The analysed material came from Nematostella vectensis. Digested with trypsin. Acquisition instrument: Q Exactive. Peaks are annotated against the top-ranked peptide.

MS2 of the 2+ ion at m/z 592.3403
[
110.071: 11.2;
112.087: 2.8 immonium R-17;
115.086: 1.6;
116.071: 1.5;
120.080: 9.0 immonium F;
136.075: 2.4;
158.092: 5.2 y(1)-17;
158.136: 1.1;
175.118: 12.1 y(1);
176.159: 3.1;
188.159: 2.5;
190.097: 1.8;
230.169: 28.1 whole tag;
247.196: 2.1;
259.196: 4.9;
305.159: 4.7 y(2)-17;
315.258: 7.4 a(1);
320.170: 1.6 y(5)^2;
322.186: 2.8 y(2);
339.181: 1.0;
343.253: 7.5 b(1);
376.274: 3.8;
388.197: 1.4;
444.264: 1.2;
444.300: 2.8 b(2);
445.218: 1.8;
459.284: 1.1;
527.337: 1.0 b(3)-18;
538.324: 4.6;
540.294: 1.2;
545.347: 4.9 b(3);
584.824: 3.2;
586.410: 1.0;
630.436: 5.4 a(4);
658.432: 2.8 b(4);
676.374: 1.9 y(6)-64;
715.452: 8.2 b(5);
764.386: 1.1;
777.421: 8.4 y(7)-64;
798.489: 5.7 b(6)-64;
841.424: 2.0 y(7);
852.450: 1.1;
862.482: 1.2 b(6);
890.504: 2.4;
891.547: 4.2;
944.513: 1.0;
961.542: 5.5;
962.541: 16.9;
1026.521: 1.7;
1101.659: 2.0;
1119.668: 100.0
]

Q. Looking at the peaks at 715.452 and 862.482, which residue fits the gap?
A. Observed difference: 147.030. Matching residue: methionine (M) with oxidation. Residue mass: 147.035.

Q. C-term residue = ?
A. It is arginine (R).

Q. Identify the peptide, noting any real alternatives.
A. (tmt)-ITTIGM(ox)FR (very high, 99%)

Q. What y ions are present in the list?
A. y1, y2, y5 and y7.

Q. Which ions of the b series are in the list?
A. b1, b2, b3, b4, b5 and b6.

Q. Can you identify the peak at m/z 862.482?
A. m/z 862.482 is identified as b(6), representing the first 6 residues (ITTIGM), charge 1+.